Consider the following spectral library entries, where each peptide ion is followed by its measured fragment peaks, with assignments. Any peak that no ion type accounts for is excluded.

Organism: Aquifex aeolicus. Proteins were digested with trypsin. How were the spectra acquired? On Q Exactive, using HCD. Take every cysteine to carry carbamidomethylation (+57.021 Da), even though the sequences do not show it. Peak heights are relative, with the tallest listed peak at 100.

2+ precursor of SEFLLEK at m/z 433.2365
189.087 -- 100 = a2
217.082 -- 50 = b2
258.145 -- 33 = y2-H2O
276.155 -- 37 = y2
364.150 -- 8 = b3
374.244 -- 11 = int(FLL)
389.240 -- 41 = y3
502.324 -- 27 = y4
649.392 -- 81 = y5
760.430 -- 7 = y6-H2O
Assignment confidence: 90%

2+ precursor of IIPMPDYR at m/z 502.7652
158.093 -- 3 = y1-NH3
175.119 -- 9 = y1
199.180 -- 54 = a2
227.175 -- 11 = b2
275.635 -- 7 = y4²⁺
338.182 -- 76 = y2
389.682 -- 13 = y6²⁺
441.181 -- 4 = int(PMPD)
533.233 -- 7 = y4-NH3
550.262 -- 83 = y4
681.304 -- 13 = y5
778.354 -- 100 = y6
Assignment confidence: 98%

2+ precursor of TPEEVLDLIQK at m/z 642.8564
171.113 -- 58 = a2
181.096 -- 8 = b2-H2O
199.108 -- 77 = b2
201.123 -- 7 = int(EV-CO)
227.102 -- 46 = int(PE)
229.118 -- 7 = int(EV)
241.082 -- 6 = int(EE-H2O)
242.149 -- 8 = int(IQ)
257.160 -- 30 = y2-H2O
258.144 -- 48 = y2-NH3
259.092 -- 11 = int(EE)
275.171 -- 49 = y2
310.139 -- 14 = b3-H2O
328.149 -- 32 = b3
328.186 -- 8 = int(VLD)
342.202 -- 11 = int(EVL)
356.144 -- 36 = int(PEE)
358.160 -- 6 = int(EEV)
388.255 -- 25 = y3
429.198 -- 8 = a4
441.272 -- 10 = int(VLDL)
455.212 -- 26 = int(PEEV)
457.189 -- 37 = b4
501.339 -- 35 = y4
528.263 -- 9 = a5
538.251 -- 9 = b5-H2O
556.261 -- 26 = b5
568.299 -- 8 = int(PEEVL)
583.328 -- 17 = y10-H2O²⁺
583.822 -- 9 = y10-NH3²⁺
592.332 -- 100 = y10²⁺
616.367 -- 46 = y5
633.850 -- 8 = prec-H2O²⁺
669.345 -- 7 = b6
729.450 -- 79 = y6
766.354 -- 8 = b7-H2O
784.367 -- 31 = b7
828.518 -- 61 = y7
879.446 -- 10 = b8-H2O
897.455 -- 16 = b8
939.546 -- 8 = y8-H2O
957.560 -- 76 = y8
1068.590 -- 13 = y9-H2O
1069.577 -- 7 = y9-NH3
1086.602 -- 78 = y9
1183.659 -- 12 = y10
Assignment confidence: 99%

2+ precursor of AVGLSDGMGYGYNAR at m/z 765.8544
171.113 -- 39 = b2
175.119 -- 16 = y1
228.134 -- 69 = b3
240.135 -- 5 = int(GLS-H2O)
246.157 -- 7 = y2
258.144 -- 7 = int(GLS)
260.088 -- 6 = int(SDG)
360.201 -- 7 = y3
523.262 -- 7 = y4
580.283 -- 34 = y5
671.797 -- 6 = y13-H2O²⁺
743.349 -- 19 = y6
800.368 -- 68 = y7
931.407 -- 17 = y8
988.426 -- 62 = y9
1103.452 -- 35 = y10
1172.467 -- 7 = y11-H2O
1190.488 -- 100 = y11
1360.597 -- 48 = y13
Assignment confidence: 99%